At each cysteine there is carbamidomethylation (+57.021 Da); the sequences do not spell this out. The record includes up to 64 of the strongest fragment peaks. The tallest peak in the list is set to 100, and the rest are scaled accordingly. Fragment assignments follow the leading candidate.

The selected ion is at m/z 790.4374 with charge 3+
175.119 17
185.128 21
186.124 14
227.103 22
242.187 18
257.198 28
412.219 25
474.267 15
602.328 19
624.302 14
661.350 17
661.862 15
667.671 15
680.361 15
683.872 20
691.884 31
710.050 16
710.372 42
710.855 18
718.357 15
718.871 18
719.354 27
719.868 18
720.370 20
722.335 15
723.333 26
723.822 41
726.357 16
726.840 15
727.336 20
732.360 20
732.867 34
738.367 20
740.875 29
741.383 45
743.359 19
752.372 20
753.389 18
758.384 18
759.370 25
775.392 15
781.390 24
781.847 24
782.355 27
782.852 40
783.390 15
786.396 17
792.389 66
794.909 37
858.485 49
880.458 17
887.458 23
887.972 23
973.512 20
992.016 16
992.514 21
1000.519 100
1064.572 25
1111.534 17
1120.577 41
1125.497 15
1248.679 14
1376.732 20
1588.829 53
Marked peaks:
y1 +R: 175.119
y4 +ELG: 474.267
y5 +Q: 602.328
y7 +QK: 858.485
y8 +D: 973.512
y9 +F: 1120.577
y10 +K: 1248.679
y11 +Q: 1376.732
y13 +PD: 1588.829
y13 2+: 794.909
y15 2+ +GK: 887.458
y17 2+ +PE: 1000.519
y18 2+ +K: 1064.572
y18 3+: 710.050
b2 +IK: 242.187
y11-NH3 2+: 680.361
y13-NH3 2+: 786.396
y17-NH3 2+: 992.016
internal KPEG: 412.219
internal PEGKPD: 624.302
y17-NH3 2+ isotope: 992.514
Match: IKKPEGKPDQKFDQKQELGR (near certain, 99%)
Calculated mass: 2368.2863 Da; Error: +1.7 ppm; Matched intensity: 36%; Bonds covered: 12 of 19; From protein: Matrin-3 (MATR3, P43243); Protein positions: 477-496; Precursor neutral mass: 2368.290 Da; Residues the ladder does not order: I1-K2, P4-E5, G6-K7, P8-D9, Q14-K15, E17-G19

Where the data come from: Organism: Homo sapiens. Conditions of this sample: material: cultured colon cancer cells; method: Q Exactive LC-MS/MS. Proteins were digested with trypsin. Fragmentation was carried out by HCD.